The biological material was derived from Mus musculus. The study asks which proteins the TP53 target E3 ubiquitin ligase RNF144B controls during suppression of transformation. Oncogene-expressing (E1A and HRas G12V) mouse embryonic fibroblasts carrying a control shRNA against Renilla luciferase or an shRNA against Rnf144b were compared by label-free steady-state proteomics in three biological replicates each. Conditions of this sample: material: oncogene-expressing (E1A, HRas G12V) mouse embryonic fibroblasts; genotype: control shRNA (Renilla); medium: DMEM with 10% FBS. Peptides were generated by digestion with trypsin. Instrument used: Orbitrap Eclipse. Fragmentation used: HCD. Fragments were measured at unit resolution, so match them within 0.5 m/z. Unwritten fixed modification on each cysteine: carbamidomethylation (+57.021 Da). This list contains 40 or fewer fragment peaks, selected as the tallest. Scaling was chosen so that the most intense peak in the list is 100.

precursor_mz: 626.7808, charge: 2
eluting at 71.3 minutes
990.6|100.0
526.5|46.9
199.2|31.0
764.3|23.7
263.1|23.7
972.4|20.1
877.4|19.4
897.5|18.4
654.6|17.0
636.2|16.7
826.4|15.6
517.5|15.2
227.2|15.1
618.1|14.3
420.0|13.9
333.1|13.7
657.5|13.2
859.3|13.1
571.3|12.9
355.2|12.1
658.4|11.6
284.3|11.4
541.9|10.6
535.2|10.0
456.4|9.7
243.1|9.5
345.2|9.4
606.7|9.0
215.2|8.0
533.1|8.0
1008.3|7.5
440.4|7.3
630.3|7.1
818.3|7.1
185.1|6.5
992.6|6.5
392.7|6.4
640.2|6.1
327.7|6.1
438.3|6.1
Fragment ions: b(10) = 990.6, a(2) = 199.2, y(2) = 263.1, b(10)-18 = 972.4, b(2) = 227.2, parent-18(2+) = 618.1, b(6) = 571.3, b(4) = 355.2, b(7) = 658.4, b(3) = 284.3, b(5) = 456.4, y(10)-18 = 1008.3, a(7) = 630.3, b(8) = 818.3, b(7)-18 = 640.2, b(5)-18 = 438.3
Putative IDs:
- IIGATDSCGDLM (99%)
Molecular formula: C50H85N13O20S2
Calculated mass: 1251.5475 Da
Precursor mass error: -0.4 ppm
Share of listed intensity explained: 48%
Backbone bonds with an ion: 8 of 11
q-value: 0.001
Protein match: Chromobox protein homolog 5 (Cbx5, Q61686)
Taxon: Mus musculus
Precursor neutral mass: 1251.547 Da
Peptide ends: one end was not made by the enzyme
Residues the ladder does not order: G9-D10, L11-M12